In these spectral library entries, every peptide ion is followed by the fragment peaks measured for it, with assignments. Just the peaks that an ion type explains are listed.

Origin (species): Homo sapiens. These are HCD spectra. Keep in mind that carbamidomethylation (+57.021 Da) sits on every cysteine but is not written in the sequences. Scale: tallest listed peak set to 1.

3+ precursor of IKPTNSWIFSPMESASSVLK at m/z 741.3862
120.081 [0.49][immonium F]  129.102 [0.77][y1-H2O+]
159.091 [0.19][immonium W]  242.185 [0.10][b2+]
260.196 [0.08][y2+]  358.142 [0.15][internal PME]
524.770 [1.00][y10++]  533.329 [0.15][y5+]
568.285 [0.15][y11++]  586.257 [0.23][internal PTNSW]
604.366 [0.19][y6+]  691.398 [0.45][y7+]
699.338 [0.18][internal PTNSWI]  820.438 [0.79][y8+]
827.436 [0.25][b7+]  940.512 [0.23][b8+]
951.474 [0.38][y9+]  1048.530 [0.99][y10+]
1087.575 [0.08][b9+]  1135.577 [0.38][y11+]
1174.628 [0.24][b10+]  1282.628 [0.32][y12+]
ID confidence: high

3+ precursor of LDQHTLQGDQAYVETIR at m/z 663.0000
136.076 [0.31][immonium Y]  175.119 [0.15][y1+]
389.247 [0.20][y3+]  504.741 [0.14][b9++]
518.294 [0.67][y4+]  595.283 [0.15][b5+]
604.290 [0.15][b11++]  617.362 [0.81][y5+]
690.349 [0.16][b6-H2O+]  708.362 [0.18][b6+]
780.423 [1.00][y6+]  836.420 [0.17][b7+]
841.410 [0.26][b15-H2O++]  851.461 [0.60][y7+]
979.508 [0.15][y8+]  1008.467 [0.23][b9+]
1207.566 [0.17][b11+]
ID confidence: high